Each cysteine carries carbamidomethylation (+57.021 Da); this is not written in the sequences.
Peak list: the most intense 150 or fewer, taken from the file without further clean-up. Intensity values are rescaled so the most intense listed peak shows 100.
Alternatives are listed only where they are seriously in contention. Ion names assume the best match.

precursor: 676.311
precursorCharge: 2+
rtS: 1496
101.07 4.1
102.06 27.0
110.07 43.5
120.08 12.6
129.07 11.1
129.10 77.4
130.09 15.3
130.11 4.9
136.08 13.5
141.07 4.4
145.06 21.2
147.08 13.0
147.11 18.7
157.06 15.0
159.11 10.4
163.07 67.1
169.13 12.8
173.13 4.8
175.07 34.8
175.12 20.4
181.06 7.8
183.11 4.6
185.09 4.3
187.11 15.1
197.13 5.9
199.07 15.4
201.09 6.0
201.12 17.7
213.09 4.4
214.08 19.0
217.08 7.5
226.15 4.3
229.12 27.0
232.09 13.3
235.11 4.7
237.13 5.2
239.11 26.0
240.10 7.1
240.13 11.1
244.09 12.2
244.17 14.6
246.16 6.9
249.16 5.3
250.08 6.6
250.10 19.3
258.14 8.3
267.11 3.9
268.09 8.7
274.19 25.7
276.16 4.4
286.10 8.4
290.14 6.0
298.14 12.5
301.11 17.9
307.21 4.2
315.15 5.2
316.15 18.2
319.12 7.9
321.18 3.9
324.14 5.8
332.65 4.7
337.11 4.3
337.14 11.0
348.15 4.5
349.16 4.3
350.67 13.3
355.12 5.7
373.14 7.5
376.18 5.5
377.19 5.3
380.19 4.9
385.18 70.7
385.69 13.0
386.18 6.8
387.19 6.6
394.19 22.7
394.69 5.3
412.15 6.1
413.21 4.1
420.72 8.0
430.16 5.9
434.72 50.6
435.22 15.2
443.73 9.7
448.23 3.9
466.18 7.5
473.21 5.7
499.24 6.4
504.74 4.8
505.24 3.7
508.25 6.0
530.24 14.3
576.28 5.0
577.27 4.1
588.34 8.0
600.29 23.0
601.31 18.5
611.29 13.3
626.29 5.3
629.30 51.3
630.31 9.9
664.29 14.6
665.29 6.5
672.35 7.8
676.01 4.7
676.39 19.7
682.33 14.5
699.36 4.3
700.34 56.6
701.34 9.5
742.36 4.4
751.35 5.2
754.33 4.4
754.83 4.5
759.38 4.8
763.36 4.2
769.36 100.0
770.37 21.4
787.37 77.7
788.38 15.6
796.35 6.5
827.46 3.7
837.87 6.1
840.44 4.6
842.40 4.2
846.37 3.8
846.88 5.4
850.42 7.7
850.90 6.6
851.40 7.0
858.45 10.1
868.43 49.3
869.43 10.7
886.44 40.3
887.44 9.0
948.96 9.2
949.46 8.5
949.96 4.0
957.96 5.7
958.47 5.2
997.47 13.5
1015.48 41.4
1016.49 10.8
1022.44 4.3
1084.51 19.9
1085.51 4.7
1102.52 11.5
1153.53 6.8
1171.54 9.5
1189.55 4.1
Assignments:
| m/z | ion |
|---|---|
| 163.07 | y2 |
| 250.10 | y3 |
| 337.14 | y4 |
| 466.18 | y5 |
| 239.11 | b2 |
| 386.18 | b3 |
| 473.21 | b4 |
| 530.24 | b5 |
| 629.30 | b6 |
| 700.34 | b7 |
| 350.67 | b7²⁺ |
| 787.37 | b8 |
| 394.19 | b8²⁺ |
| 886.44 | b9 |
| 443.73 | b9²⁺ |
| 1015.48 | b10 |
| 508.25 | b10²⁺ |
| 1102.52 | b11 |
| 1189.55 | b12 |
| 145.06 | y2-H2O |
| 232.09 | y3-H2O |
| 319.12 | y4-H2O |
| 611.29 | b6-H2O |
| 682.33 | b7-H2O |
| 769.36 | b8-H2O |
| 385.18 | b8-H2O²⁺ |
| 868.43 | b9-H2O |
| 434.72 | b9-H2O²⁺ |
| 997.47 | b10-H2O |
| 499.24 | b10-H2O²⁺ |
| 1084.51 | b11-H2O |
| 1171.54 | b12-H2O |
| 601.31 | a6 |
| 672.35 | a7 |
| 759.38 | a8 |
| 858.45 | a9 |
| 147.08 | internal SS-CO |
| 157.06 | internal SS-H2O |
| 159.11 | internal SV-CO |
| 175.07 | internal SS |
| 187.11 | internal SV |
| 199.07 | internal ES-H2O |
| 201.12 | internal VE-CO |
| 217.08 | internal ES |
| 229.12 | internal VE |
| 235.11 | internal FS |
| 240.13 | internal VAS-H2O |
| 258.14 | internal VAS |
| 298.14 | internal SVE-H2O |
| 316.15 | internal SVE |
| 387.19 | internal ASVE |
| 102.06 | immonium E |
| 110.07 | immonium H |
| 120.08 | immonium F |
| 385.69 | b8-H2O²⁺+i |
| 394.69 | b8²⁺+i |
| 435.22 | b9-H2O²⁺+i |
| 630.31 | b6+i |
| 701.34 | b7+i |
| 770.37 | b8-H2O+i |
| 788.38 | b8+i |
| 869.43 | b9-H2O+i |
| 887.44 | b9+i |
| 1016.49 | b10+i |
| 1085.51 | b11-H2O+i |
Best candidate: HTFSGVASVESSSG
Certainty: 99%
Order not shown by the fragments: H1-T2, S13-G14

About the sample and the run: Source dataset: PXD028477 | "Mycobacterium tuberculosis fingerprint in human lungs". Organisms in this study: Homo sapiens and Mycobacterium tuberculosis H37Rv. EBC lyophilised; 35 µg protein in 5% SDS, TCEP/chloroacetamide, S-Trap trypsin digestion; nanoLC C18 50 cm, 60 min gradient, Q Exactive HF-X DDA top12 HCD; Mascot search against human and M. tuberculosis H37Rv. The sample: material: exhaled breath condensate; extract: total protein, trypsin digest. Protein digestion was performed with trypsin. The mass spectrometer was Q Exactive HF-X.